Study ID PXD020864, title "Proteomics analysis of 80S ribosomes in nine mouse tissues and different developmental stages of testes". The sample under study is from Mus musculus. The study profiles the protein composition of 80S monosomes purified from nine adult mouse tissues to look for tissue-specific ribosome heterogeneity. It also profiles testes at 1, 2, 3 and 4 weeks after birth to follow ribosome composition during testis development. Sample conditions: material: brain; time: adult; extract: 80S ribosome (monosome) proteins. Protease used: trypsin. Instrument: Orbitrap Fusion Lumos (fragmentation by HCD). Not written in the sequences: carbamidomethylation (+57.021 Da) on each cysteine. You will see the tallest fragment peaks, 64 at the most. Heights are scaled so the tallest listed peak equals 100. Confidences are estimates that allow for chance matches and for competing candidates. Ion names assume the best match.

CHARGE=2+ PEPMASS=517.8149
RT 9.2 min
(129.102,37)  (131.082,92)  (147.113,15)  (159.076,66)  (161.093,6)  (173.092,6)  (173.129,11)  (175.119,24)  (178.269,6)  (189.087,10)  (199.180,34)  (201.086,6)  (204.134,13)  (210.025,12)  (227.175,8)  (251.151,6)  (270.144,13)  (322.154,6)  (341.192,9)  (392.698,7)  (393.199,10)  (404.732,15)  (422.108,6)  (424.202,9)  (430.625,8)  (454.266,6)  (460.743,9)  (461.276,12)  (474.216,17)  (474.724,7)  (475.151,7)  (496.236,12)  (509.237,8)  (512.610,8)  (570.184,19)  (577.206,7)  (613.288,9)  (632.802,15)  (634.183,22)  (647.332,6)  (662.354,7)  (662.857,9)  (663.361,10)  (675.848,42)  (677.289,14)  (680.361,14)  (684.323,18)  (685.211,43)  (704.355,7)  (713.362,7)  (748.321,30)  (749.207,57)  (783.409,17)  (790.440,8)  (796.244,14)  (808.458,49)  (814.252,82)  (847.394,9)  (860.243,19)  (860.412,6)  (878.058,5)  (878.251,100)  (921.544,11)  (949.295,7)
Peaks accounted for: y1 = 147.113, y5 = 680.361, y6 = 808.458, y6++ = 404.732, y7 = 921.544, y7++ = 461.276, b2 = 227.175, y1-H2O = 129.102, y5-H2O = 662.354, y6-H2O = 790.440, a2 = 199.180
Rank 1: IIKEKFEK - fairly confident, 90%
Mods: none
Chemical formula: C49H83N11O13
Monoisotopic mass: 1033.6172 Da
Precursor mass error: -1.9 ppm
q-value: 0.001
Protein's organism: Mus musculus
Order not fixed by the main ion series: E4-E7